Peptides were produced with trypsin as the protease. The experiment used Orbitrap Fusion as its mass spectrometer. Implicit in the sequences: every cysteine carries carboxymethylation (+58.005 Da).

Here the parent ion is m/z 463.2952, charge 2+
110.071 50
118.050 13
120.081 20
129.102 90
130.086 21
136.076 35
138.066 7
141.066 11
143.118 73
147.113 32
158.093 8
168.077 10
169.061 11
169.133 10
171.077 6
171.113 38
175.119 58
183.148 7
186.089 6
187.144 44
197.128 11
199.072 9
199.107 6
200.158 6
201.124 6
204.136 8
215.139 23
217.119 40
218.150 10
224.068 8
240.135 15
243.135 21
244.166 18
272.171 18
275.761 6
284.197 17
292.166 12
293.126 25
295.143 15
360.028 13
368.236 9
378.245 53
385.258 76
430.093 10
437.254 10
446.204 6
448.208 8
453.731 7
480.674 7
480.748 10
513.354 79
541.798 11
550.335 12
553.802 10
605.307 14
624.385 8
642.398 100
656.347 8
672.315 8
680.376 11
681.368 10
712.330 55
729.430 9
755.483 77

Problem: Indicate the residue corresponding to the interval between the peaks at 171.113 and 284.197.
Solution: The match is leucine or isoleucine (L/I): gap 113.084, residue mass 113.084.

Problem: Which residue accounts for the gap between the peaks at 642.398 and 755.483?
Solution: The residue mass of leucine or isoleucine (L/I) is 113.084, which matches the gap of 113.085.

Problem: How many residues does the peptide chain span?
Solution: Residue count: 8.

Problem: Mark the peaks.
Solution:
mz,ion
175.119,y1+
385.258,y3+
513.354,y4+
642.398,y5+
755.483,y6+
378.245,y6++
171.113,b2+
284.197,b3+
158.093,y1-NH3+
368.236,y3-NH3+
624.385,y5-H2O+
143.118,a2+
215.139,int(LE-CO)
243.135,int(LE)

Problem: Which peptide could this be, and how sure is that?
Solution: GLLEKPLR
Confidence in the match: 99%
Competing matches: none in contention

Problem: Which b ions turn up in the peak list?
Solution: b2 and b3.

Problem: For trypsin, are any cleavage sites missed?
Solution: No, none.

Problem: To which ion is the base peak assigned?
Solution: The identity of the m/z 642.398 peak is y5+: the last 5 residues (EKPLR), charge 1+.

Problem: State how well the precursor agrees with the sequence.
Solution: m/z calculated: 463.2951. Resulting error: +0.2 ppm.